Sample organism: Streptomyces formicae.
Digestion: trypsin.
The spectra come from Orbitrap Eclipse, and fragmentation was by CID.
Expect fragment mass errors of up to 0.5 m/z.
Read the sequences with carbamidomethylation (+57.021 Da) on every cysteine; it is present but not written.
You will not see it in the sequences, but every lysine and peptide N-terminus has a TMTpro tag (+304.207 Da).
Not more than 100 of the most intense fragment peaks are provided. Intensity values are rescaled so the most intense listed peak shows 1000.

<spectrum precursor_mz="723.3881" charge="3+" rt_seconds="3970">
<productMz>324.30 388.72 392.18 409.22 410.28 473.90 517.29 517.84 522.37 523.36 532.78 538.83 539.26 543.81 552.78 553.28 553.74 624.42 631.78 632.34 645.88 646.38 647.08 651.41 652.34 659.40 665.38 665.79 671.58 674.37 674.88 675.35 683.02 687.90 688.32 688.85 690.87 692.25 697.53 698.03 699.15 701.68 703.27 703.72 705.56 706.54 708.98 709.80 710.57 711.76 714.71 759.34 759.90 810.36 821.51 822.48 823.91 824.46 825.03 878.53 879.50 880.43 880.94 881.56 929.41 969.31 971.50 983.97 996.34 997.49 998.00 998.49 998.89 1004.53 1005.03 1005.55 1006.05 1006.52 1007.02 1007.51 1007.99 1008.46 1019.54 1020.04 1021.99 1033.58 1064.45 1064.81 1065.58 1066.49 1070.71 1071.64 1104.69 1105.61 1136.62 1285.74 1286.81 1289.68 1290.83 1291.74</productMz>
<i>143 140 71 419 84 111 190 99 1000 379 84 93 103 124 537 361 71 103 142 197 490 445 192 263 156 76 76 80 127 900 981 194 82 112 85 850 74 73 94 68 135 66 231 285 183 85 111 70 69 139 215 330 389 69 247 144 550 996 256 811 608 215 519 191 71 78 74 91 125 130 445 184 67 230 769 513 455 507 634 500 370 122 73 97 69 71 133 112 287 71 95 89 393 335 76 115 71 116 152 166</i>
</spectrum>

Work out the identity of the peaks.
y3	409.22
y4	522.37
y5	651.41
y7	821.51
y8	878.53
y9	1064.45
y9++	532.78
b3++	324.30
b4++	388.72
b6++	473.90
b7	1033.58
b7++	517.29
b8	1104.69
b8++	552.78
b9	1290.83
b9++	645.88
b10++	674.37
b12++	759.90
b13++	823.91
b14++	880.94
b16++	998.00
y3-NH3	392.18
y3 13C	410.28
y4 13C	523.36
y7 13C	822.48
b8 13C	1105.61

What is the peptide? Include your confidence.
{"ARDEVASAWGVAELPHR": "99%"}

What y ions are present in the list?
y3, y4, y5, y7, y8 and y9.

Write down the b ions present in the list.
b3, b4, b6, b7, b8, b9, b10, b12, b13, b14 and b16.

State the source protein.
NADH-quinone oxidoreductase (KY5_4713, A0A291QDF5), residues 550 to 566.